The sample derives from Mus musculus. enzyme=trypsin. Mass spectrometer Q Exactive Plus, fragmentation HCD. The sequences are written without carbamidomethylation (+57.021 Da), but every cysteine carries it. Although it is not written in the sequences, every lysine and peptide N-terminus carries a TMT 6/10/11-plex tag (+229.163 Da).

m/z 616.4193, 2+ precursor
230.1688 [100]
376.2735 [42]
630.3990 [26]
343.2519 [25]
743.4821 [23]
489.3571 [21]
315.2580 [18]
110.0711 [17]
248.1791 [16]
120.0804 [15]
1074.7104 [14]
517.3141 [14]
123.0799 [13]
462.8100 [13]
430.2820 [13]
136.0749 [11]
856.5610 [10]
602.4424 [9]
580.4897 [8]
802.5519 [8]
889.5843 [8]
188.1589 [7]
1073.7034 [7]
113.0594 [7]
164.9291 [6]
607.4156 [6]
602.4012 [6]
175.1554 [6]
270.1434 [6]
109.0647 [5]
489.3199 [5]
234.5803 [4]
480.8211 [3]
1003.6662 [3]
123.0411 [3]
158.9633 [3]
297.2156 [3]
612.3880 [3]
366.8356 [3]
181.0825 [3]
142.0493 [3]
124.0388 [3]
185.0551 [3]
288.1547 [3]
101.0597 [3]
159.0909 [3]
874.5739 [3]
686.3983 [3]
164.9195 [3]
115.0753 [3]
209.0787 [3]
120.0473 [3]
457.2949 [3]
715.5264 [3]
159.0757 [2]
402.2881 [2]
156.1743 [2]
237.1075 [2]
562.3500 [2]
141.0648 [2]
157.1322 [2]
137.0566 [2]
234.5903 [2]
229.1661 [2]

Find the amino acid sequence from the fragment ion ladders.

The precursor has m/z 616.4193 and charge 2+, which gives a neutral mass of 1230.824 Da.

The y series goes from the C-terminus, and its starting value is water plus a proton (19.018):
y1 376.2735: +357.2557 = K(+229.16)
y2 489.3571: +113.0836 = L/I
y3 602.4424: +113.0853 = L/I
y4 715.5264: +113.0840 = L/I
y5 802.5519: +87.0255 = S
y6 889.5843: +87.0324 = S
Gap between the last y ion and the whole peptide (MH+): 342.25 = L/I with the terminal +229.16

Starting from a proton (1.007), the b series reads from the N-terminus:
b1 343.2519: +342.2446 = L/I with the terminal +229.16
b2 430.2820: +87.0301 = S
b3 517.3141: +87.0321 = S
b4 630.3990: +113.0849 = L/I
b5 743.4821: +113.0831 = L/I
b6 856.5610: +113.0789 = L/I
From the last b ion to the whole peptide (MH+, less water): 357.26 = K(+229.16)

The peptide that matches is LSSLLIK, with a calculated mass of 1230.832 Da. Caveat: nothing in these steps tells L from I.

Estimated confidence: 0.90
Explained peaks: intact tag (230.1688); internal-SSL-18 (270.1434); internal-SSL (288.1547); a1 (315.2580); b1 (343.2519); y1 (376.2735); a2 (402.2881); b2 (430.2820); a3 (489.3199); y2 (489.3571); b3 (517.3141); a4 (602.4012); y3 (602.4424); precursor-18^2+ (607.4156); b4-18 (612.3880); b4 (630.3990); y4 (715.5264); b5 (743.4821); y5 (802.5519); b6 (856.5610); y6 (889.5843)